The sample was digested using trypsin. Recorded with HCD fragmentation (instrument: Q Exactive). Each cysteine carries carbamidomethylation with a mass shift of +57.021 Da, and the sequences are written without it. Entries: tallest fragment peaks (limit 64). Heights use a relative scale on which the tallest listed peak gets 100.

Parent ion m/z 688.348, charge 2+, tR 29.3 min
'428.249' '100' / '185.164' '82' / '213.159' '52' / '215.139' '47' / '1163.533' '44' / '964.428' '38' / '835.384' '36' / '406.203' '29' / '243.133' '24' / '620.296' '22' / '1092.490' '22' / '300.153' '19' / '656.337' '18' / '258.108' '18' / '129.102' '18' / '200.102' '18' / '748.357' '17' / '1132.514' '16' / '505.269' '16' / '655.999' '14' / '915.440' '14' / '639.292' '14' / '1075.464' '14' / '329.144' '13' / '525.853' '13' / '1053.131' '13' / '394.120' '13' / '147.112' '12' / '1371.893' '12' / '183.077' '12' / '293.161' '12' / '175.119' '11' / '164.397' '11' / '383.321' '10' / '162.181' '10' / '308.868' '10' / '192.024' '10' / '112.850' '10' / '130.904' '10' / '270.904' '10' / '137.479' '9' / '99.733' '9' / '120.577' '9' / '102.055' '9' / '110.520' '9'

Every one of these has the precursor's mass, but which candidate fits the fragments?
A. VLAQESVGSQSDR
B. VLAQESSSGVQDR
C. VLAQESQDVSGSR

C, peptide VLAQESQDVSGSR. Matches among the b and y ions: 7 for A, 7 for B and 10 for C.

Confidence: 0.90
Fragment assignments: 175.119 y(1); 406.203 y(4); 505.269 y(5); 620.296 y(6); 748.357 y(7); 835.384 y(8); 964.428 y(9); 1092.490 y(10); 1163.533 y(11); 213.159 b(2); 1075.464 y(10)-NH3; 185.164 a(2); 200.102 int. AQ; 258.108 int. QE; 329.144 int. AQE; 102.055 imm E